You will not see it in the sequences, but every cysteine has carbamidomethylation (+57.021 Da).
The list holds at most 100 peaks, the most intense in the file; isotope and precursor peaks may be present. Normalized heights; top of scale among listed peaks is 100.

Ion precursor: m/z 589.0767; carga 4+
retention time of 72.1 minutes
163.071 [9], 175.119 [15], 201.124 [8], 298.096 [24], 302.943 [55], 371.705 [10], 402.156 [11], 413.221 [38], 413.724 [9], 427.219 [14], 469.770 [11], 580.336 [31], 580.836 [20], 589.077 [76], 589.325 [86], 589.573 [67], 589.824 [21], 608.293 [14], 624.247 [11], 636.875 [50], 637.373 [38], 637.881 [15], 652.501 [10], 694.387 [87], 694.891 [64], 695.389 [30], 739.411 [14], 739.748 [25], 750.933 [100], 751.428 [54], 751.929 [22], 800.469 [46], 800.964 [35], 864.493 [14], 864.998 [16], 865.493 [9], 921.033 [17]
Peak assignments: 175.119 -> y1, 580.336 -> y10(2+), 636.875 -> y11(2+), 694.387 -> y12(2+), 750.933 -> y13(2+), 800.469 -> y14(2+), 864.493 -> y15(2+), 921.033 -> y16(2+), 739.411 -> y19(3+), 298.096 -> b2, 427.219 -> b7(2+), 608.293 -> b5-H2O, 589.077 -> precursor(4+), 201.124 -> IS internal, 580.836 -> y10(2+) M+1, 589.325 -> precursor(4+) M+1, 589.573 -> precursor(4+) M+2, 589.824 -> precursor(4+) M+3, 637.373 -> y11(2+) M+1, 637.881 -> y11(2+) M+2, 694.891 -> y12(2+) M+1, 695.389 -> y12(2+) M+2, 739.748 -> y19(3+) M+1, 751.428 -> y13(2+) M+1, 751.929 -> y13(2+) M+2, 800.964 -> y14(2+) M+1, 864.998 -> y15(2+) M+1, 865.493 -> y15(2+) M+2
Ranked matches:
1) HCSKIQVIDISMILAEAIRR - secure
PTMs: only the fixed ones; Calculated mass: 2352.2770 Da; Matched intensity: 86%; Backbone bonds with an ion: 10 of 19; Protein: Ribose-phosphate pyrophosphokinase 1 (PRPS1, P60891); Location: 283-302; Species: Homo sapiens; Precursor neutral mass: 2352.278 Da; Stretches of unproven order: S3-K4, S11-R19

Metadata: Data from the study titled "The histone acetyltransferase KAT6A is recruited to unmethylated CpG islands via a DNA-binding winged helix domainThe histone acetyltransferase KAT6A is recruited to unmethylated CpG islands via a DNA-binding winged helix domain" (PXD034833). The sample originates from Homo sapiens. Conditions of this sample: strain: HEK293; material: cells; extract: FLAG immunoprecipitation. Protease for the digest: trypsin. Tandem mass spectra were obtained on Q Exactive HF by means of HCD fragmentation.